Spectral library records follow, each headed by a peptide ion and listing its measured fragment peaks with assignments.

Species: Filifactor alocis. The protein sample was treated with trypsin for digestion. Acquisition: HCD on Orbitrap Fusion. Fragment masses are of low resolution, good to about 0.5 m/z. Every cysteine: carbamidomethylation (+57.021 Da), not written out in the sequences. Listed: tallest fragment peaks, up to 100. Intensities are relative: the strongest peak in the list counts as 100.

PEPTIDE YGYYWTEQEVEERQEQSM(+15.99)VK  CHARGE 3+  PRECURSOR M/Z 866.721
147.10 8 y1
159.05 6 Imm-W
219.11 6
221.14 12 b2
258.06 9
275.96 6
288.10 10
299.12 6
300.05 8
327.12 8
339.06 9
384.06 37 b3
506.50 6
519.27 11 a4
523.24 7
525.18 6
526.09 8
527.08 6
539.06 6
564.37 6
565.39 7
570.42 12
573.74 7
575.70 9
585.54 6
593.35 7
594.38 6
596.00 9
603.15 7
661.75 7
667.19 7
689.61 6
703.23 6
704.29 8
705.29 9
721.72 6
723.60 7
733.18 12
734.18 6
737.40 11 y6
738.19 6
743.67 8
745.82 7
754.61 7 y12(2+)
761.42 6
766.16 5
772.14 8
777.55 6
784.84 10
801.59 6
809.53 6
810.44 6
812.45 6
818.24 16
818.89 10
829.33 10
830.44 6
834.40 11 b6
851.08 6
860.63 7
883.07 26 y14(2+)
892.83 6
901.51 33
904.08 6
924.32 9
933.55 87 y15(2+)
934.31 10
952.38 6
963.41 6 b7
964.21 7
973.36 7
983.58 6
985.59 8
992.03 6
994.52 47
1017.50 16 y16-18(2+)
1019.36 9
1023.10 7
1026.58 100 y16(2+)
1027.39 17
1028.29 8
1032.09 6
1038.57 11
1044.50 7
1076.09 21
1083.47 9
1084.45 27
1085.49 16
1086.57 9
1096.48 9
1099.42 10
1108.08 63 y17(2+)
1108.98 16
1157.60 9
1185.98 6
1189.40 11 y18(2+)
1190.14 8
1197.58 8
1218.43 20 y19(2+)
1250.64 8
ID confidence: high

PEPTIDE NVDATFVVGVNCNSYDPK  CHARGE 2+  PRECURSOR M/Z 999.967
186.05 44 a2
214.14 29 b2
244.14 48 y2
270.10 9
288.03 10
329.07 27 b3
359.22 10 y3
400.25 8 b4
457.21 9
474.21 9
476.38 9
481.99 9
483.21 24 b5-18
491.59 10
501.15 14 b5
502.35 12
504.50 20
505.12 10 y4-17
509.56 8
516.12 13
523.35 9
525.28 19
534.20 14
543.27 10
548.24 9
557.89 8
559.43 16
566.17 8
570.08 10
576.44 11
590.19 10
594.34 12
602.44 11
605.77 8
609.14 11 y5
611.25 14
612.26 12
613.25 18
620.03 11
622.11 12
627.74 9
630.23 26 b6-18
631.27 20
632.24 12
637.77 9
640.33 11
646.84 11
648.11 17 b6
649.32 11
669.70 25
683.89 8
685.98 12
686.93 17
688.64 11
710.14 12
711.17 17
724.25 9
729.46 16
730.30 17 b7-17
735.93 9
737.20 11
740.65 11
747.22 45 b7
748.40 13 b7 iso1
749.54 8
754.17 26
767.29 8
767.89 9
778.50 11
782.34 8
796.24 10
811.35 11
828.28 14 b8-18
829.44 14 b8-17
846.47 12 b8
883.26 9 y7
886.37 8 b9-17
893.22 13
894.23 9
910.18 31
911.16 14
949.68 8
997.34 47 y8
1009.34 36
1010.30 17
1096.41 14 y9
1097.29 9 y9 iso1
1108.39 21
1153.35 100 y10
1154.31 52 y10 iso1
1155.30 21
1252.41 55 y11
1253.43 33 y11 iso1
1254.46 10
1256.86 8
1351.48 30 y12
1352.53 19 y12 iso1
1498.46 15 y13
1499.49 18
1599.53 8 y14
ID confidence: high

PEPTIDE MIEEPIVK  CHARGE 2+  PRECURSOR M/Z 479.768
143.14 4
146.95 12 y1
172.09 25
173.11 4
183.11 5
185.12 3
186.98 3
189.05 3
197.14 4
204.06 3
211.13 8
217.07 100 a2
218.12 9
228.25 4
245.07 6 b2
246.24 15 y2
248.11 4
259.02 3
261.52 3
282.28 4
283.18 4
290.75 3
292.35 3
297.30 3
298.86 6
307.93 4
310.13 8
312.87 3
317.02 3
319.41 3
324.67 3
335.31 4
337.22 7
338.11 5
339.39 3
340.10 6
340.82 6
349.44 4
350.08 3
355.30 4
356.18 8 b3-18
359.31 3 y3
360.29 5
363.27 4
365.25 10
367.36 5
368.87 8
373.40 3
378.22 6
381.97 6
382.71 4
387.42 3
391.24 10
395.93 3
403.76 3
404.91 3
408.89 4
411.48 4
417.45 8
418.47 4
421.39 4
423.31 9
425.25 4
426.58 6
430.81 3
436.01 4
438.17 3
438.90 6
440.07 4
441.15 5
448.68 5
449.68 3
451.02 3
452.43 4
456.27 39 y4
457.30 6 y4 iso1
461.96 4
464.24 3
469.12 5
540.26 4
541.41 3
552.27 4
554.20 3
562.90 3
567.17 3
568.35 9 y5-17
569.40 3 y5-17 iso1
577.02 3
585.41 9 y5
593.35 3
595.02 3
681.51 3
696.35 14 y6-18
697.35 4
714.34 60 y6
715.32 13 y6 iso1
724.33 3
827.43 22 y7
828.44 10 y7 iso1
845.30 3
ID confidence: high